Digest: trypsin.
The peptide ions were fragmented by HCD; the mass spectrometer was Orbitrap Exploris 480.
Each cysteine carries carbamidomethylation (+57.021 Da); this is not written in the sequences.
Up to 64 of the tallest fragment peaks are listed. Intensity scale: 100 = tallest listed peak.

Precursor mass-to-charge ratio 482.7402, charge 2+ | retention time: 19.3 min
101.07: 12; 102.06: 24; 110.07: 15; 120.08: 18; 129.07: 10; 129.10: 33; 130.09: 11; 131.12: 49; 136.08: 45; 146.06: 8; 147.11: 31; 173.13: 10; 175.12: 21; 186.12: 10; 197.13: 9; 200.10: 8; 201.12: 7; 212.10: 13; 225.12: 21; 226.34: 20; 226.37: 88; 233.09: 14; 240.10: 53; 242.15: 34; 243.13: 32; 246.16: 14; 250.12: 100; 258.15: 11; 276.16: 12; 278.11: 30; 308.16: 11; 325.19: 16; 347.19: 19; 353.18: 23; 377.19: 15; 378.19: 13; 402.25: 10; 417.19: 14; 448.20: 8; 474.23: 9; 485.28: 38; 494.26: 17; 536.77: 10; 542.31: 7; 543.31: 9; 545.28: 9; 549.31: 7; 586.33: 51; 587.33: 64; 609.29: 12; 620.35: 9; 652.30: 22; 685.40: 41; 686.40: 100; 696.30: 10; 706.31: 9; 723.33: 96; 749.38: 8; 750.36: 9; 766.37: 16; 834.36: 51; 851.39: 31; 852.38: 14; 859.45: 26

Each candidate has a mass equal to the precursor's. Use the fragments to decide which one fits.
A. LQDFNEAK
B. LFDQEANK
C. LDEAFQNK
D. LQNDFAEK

Result: D, LQNDFAEK.

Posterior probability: 0.99
Peak identities: 101.07 is Imm-Q | 102.06 is Imm-E | 120.08 is Imm-F | 129.10 is y1-H2O | 130.09 is y1-NH3 | 147.11 is y1 | 225.12 is b2-NH3 | 242.15 is b2 | 258.15 is y2-H2O | 276.16 is y2 | 347.19 is y3 | 417.19 is y7-H2O(2+) | 474.23 is precursor-NH3(2+) | 494.26 is y4 | 609.29 is y5 | 723.33 is y6 | 834.36 is y7-NH3 | 851.39 is y7